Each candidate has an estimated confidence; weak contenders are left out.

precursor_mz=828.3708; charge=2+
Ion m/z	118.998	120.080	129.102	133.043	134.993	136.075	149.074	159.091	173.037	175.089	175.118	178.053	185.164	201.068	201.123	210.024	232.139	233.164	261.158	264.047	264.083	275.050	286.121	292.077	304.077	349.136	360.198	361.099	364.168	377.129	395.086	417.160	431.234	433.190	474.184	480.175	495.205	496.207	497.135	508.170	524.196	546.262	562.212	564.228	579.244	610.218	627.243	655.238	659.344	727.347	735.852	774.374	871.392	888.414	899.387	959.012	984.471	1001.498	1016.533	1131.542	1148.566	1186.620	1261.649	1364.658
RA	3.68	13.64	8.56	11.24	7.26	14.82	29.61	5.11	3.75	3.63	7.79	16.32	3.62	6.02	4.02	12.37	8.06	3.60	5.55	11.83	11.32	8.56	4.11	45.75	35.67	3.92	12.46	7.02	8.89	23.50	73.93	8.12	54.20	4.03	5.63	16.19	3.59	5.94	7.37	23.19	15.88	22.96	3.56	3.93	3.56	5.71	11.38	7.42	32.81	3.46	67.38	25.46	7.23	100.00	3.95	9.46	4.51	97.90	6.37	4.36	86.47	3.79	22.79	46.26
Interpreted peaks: 175.12 -> y1, 232.14 -> y2, 360.20 -> y4, 431.23 -> y5, 546.26 -> y6, 659.34 -> y7, 774.37 -> y8, 888.41 -> y9, 1001.50 -> y10, 1148.57 -> y11, 1261.65 -> y12, 1364.66 -> y13, 292.08 -> b2, 395.09 -> b3, 508.17 -> b4, 655.24 -> b5, 871.39 -> y9-NH3, 984.47 -> y10-NH3, 1131.54 -> y11-NH3, 264.08 -> a2, 480.18 -> a4, 627.24 -> a5, 233.16 -> internal LF-CO, 261.16 -> internal LF, 264.05 -> internal C(cam)C, 364.17 -> internal CLF, 377.13 -> internal C(cam)CL, 524.20 -> internal C(cam)CLF, 120.08 -> imm. F, 133.04 -> imm. C(cam)
Peptide call: MC(cam)CLFINDLDAGAGR - 0.99
Elemental formula: C68H110N20O22S3; Theoretical neutral mass: 1654.7266 Da; Error: +0.3 ppm; Matched intensity: 72%; Backbone bonds with an ion: 12 of 14; From protein: Ribulose bisphosphate carboxylase/oxygenase activase, chloroplastic (RCA, P10896); Protein's organism: Arabidopsis thaliana; Observed mass: 1654.727 Da; Residues the ladder does not order: M1-C2, G12-A13

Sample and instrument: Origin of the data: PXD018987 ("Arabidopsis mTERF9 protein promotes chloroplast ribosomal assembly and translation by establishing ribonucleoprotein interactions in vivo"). Species sampled: Arabidopsis thaliana. Mass spectrometer: Q Exactive.